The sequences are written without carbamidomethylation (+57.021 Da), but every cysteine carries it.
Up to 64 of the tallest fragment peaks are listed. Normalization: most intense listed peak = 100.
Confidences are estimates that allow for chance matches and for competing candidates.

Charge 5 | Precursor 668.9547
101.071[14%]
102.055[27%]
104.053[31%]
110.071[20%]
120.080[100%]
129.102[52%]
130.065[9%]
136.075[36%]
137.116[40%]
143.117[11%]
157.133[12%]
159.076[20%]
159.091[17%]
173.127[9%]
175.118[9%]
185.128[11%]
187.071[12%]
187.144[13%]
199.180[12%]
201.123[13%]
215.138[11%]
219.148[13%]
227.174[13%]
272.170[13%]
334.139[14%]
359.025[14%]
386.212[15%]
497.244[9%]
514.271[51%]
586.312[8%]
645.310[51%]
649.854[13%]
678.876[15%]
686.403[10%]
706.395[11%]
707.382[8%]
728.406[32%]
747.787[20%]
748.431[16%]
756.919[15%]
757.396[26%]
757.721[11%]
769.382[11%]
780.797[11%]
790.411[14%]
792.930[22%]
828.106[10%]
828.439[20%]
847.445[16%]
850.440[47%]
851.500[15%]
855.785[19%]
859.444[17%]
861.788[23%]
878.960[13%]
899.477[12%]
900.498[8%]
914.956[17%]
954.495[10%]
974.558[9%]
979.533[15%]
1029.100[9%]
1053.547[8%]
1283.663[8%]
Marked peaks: 175.118 [y1+ +R] | 272.170 [y2+ +P] | 386.212 [y3+ +N] | 514.271 [y4+ +Q] | 645.310 [y5+ +M] | 859.444 [y7+ +TI] | 678.876 [y11++] | 728.406 [y12++ +V] | 792.930 [y13++ +E] | 850.440 [y14++ +D] | 914.956 [y15++ +E] | 649.854 [b12++] | 706.395 [b13++ +L] | 756.919 [b14++ +T] | 878.960 [b16++ +ED] | 790.411 [b21+++] | 828.106 [b22+++ +I] | 861.788 [b23+++ +T] | 899.477 [b24+++ +I] | 497.244 [y4-NH3+] | 1283.663 [b23-NH3++] | 159.076 [internal AD-CO] | 187.071 [internal AD] | 187.144 [internal LT-CO] | 215.138 [internal LT] | 101.071 [Q immonium] | 102.055 [E immonium] | 104.053 [M immonium] | 828.439 [b22+++ M+1]
Ranking:
- KADIDLTKRAGELTEDEVERVITIMQNPR - confident, 99%
Monoisotopic mass: 3339.7457 Da; Bonds covered: 15 of 28; Order not fixed by the main ion series: K1-E12, E19-V21

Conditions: In terms of species, the sample is from Homo sapiens. Sample conditions: material: cell lysate; method: SILAC, Q Exactive; silac pair: MCF-10A vs MCF-7. Protease for the digest: trypsin. Note that fragmentation was by HCD.